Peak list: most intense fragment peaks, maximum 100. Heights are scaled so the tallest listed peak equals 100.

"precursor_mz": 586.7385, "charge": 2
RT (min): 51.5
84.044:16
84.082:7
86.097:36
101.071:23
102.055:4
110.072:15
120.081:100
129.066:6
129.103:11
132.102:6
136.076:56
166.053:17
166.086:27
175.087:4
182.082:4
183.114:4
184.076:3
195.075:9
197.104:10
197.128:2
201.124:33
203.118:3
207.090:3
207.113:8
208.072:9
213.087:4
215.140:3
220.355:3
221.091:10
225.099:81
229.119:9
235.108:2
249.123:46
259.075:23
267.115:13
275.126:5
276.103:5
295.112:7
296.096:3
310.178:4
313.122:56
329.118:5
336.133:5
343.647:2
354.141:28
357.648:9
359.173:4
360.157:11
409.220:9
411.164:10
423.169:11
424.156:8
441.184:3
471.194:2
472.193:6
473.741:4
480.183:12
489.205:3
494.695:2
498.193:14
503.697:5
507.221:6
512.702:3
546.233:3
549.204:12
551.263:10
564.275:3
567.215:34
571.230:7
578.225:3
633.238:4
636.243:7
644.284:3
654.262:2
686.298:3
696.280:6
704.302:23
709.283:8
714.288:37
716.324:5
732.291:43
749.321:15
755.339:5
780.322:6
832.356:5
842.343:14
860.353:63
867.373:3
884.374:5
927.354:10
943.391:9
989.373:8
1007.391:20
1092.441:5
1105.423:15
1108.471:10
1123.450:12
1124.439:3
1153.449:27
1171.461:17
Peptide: SHEGSSFQM[+15.9949]F - very high, 99%
Elemental formula: C50H69N13O18S | Theoretical neutral mass: 1171.4604 Da | Precursor error: +1.7 ppm | Backbone bonds with an ion: 7 of 9 | Source protein: Melanotransferrin (MELTF, P08582) | Location: 304-313 | Species: Homo sapiens
Labelled peaks:
| m/z | ion |
|---|---|
| 120.081 | imm. F |
| 225.099 | b2 |
| 860.353 | b8 |
| 313.122 | y2 |
| 249.123 | y2-CH4SO |
| 732.291 | b7 |
| 714.288 | b7-H2O |
| 567.215 | b6-H2O |
| 354.141 | b3 |
| 166.086 | y1 |
| 101.071 | imm. Q |
| 704.302 | a7 |
| 1007.391 | b9 |
| 84.044 | imm. E-H2O |
| 110.072 | imm. H |
| 842.343 | b8-H2O |
| 498.193 | b5 |
| 480.183 | b5-H2O |
| 423.169 | y3-H2O |
| 411.164 | b4 |
| 197.104 | a2 |
| 943.391 | b9-CH4SO |
| 357.648 | b7-H2O^2 |
| 989.373 | b9-H2O |
| 424.156 | y3-NH3 |
| 207.113 | internal SF-CO |
| 295.112 | y2-H2O |
| 571.230 | y4-NH3 |
| 755.339 | y7-CH4SO |
| 336.133 | b3-H2O |
| 832.356 | a8 |
| 276.103 | internal QM[+15.9949] |
| 884.374 | y8-CH4SO |
| 102.055 | imm. E |
| 578.225 | parent-NH3^2 |
| 207.090 | b2-H2O |
| 441.184 | y3 |
| 235.108 | internal SF |

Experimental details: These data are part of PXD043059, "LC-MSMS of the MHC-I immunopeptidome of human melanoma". Taxon: Homo sapiens. Sample conditions: extract: MHC class I immunoprecipitated peptides. The spectra come from peptides that were not subjected to protease digestion. MS used: orbitrap.